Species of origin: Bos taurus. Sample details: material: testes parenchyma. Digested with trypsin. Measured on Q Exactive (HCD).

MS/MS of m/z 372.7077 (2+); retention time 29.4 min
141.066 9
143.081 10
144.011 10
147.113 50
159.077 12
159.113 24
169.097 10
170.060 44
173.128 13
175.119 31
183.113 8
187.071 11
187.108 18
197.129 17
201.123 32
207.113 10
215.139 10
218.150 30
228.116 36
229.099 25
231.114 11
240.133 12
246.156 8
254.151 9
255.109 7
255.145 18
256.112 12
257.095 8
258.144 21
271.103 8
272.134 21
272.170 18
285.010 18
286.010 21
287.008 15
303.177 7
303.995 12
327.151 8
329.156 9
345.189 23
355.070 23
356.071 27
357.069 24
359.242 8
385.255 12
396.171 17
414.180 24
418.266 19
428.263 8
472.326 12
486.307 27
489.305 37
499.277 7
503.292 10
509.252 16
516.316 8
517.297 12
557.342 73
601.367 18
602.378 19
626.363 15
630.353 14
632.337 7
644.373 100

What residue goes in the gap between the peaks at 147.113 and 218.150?
Gap: 71.037 | Match: alanine (A) | Residue mass: 71.037

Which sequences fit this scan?
#1 PVGC(+57.02)LAK - 95%

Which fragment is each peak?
{"y1": 147.11, "b2": 197.13, "y2-NH3": 201.12, "y2": 218.15, "b3": 254.15, "b4-H2O": 396.17, "b4": 414.18, "b5-H2O": 509.25}